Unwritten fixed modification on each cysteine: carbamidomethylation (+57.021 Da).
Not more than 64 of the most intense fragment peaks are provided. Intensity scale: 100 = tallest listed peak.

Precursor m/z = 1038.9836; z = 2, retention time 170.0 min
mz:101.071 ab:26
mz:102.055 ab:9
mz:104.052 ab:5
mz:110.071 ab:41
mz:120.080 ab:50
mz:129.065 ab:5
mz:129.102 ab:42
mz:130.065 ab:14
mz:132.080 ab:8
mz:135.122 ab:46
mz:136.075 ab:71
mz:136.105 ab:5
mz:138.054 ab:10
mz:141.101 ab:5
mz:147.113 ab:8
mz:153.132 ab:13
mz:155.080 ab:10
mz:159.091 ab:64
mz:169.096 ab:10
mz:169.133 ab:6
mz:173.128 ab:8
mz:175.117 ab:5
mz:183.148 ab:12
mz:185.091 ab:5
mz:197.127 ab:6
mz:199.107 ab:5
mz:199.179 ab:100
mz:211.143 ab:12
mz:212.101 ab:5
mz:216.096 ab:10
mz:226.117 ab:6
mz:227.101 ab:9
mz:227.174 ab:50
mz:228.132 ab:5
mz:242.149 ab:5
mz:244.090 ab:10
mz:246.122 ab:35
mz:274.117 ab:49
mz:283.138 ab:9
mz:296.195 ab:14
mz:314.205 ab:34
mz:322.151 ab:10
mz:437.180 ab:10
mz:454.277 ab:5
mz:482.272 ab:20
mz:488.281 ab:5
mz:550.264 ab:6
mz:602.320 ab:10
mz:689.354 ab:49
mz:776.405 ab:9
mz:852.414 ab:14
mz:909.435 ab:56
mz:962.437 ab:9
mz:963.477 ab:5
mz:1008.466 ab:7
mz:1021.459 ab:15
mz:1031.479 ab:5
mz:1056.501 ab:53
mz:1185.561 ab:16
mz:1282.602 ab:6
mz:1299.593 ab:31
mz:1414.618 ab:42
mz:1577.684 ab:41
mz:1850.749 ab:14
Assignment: LISWYDNEFGYSNRVVD, 99%
Elemental formula: C95H133N23O30
Precursor error: -3.0 ppm
Organism: Homo sapiens
Residues whose order the peaks leave open: R14-D17
Fragment ions:
mz:101.071 ab:26 = unknown
mz:102.055 ab:9 = E immonium
mz:104.052 ab:5 = unknown
mz:110.071 ab:41 = unknown
mz:120.080 ab:50 = F immonium
mz:129.065 ab:5 = unknown
mz:129.102 ab:42 = unknown
mz:130.065 ab:14 = unknown
mz:132.080 ab:8 = unknown
mz:135.122 ab:46 = unknown
mz:136.075 ab:71 = Y immonium
mz:136.105 ab:5 = unknown
mz:138.054 ab:10 = unknown
mz:141.101 ab:5 = unknown
mz:147.113 ab:8 = unknown
mz:153.132 ab:13 = unknown
mz:155.080 ab:10 = unknown
mz:159.091 ab:64 = W immonium
mz:169.096 ab:10 = unknown
mz:169.133 ab:6 = unknown
mz:173.128 ab:8 = unknown
mz:175.117 ab:5 = unknown
mz:183.148 ab:12 = unknown
mz:185.091 ab:5 = unknown
mz:197.127 ab:6 = unknown
mz:199.107 ab:5 = unknown
mz:199.179 ab:100 = a2
mz:211.143 ab:12 = unknown
mz:212.101 ab:5 = unknown
mz:216.096 ab:10 = internal NE-CO
mz:226.117 ab:6 = unknown
mz:227.101 ab:9 = unknown
mz:227.174 ab:50 = b2
mz:228.132 ab:5 = unknown
mz:242.149 ab:5 = unknown
mz:244.090 ab:10 = internal NE
mz:246.122 ab:35 = internal SW-CO
mz:274.117 ab:49 = internal SW
mz:283.138 ab:9 = unknown
mz:296.195 ab:14 = b3-H2O
mz:314.205 ab:34 = b3
mz:322.151 ab:10 = unknown
mz:437.180 ab:10 = internal SWY
mz:454.277 ab:5 = unknown
mz:482.272 ab:20 = b4-H2O
mz:488.281 ab:5 = y4
mz:550.264 ab:6 = internal ISWY
mz:602.320 ab:10 = y5
mz:689.354 ab:49 = y6
mz:776.405 ab:9 = unknown
mz:852.414 ab:14 = y7
mz:909.435 ab:56 = y8
mz:962.437 ab:9 = unknown
mz:963.477 ab:5 = unknown
mz:1008.466 ab:7 = unknown
mz:1021.459 ab:15 = b8
mz:1031.479 ab:5 = unknown
mz:1056.501 ab:53 = y9
mz:1185.561 ab:16 = y10
mz:1282.602 ab:6 = unknown
mz:1299.593 ab:31 = y11
mz:1414.618 ab:42 = y12
mz:1577.684 ab:41 = y13
mz:1850.749 ab:14 = unknown

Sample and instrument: organism=Homo sapiens. The fragmentation method was HCD.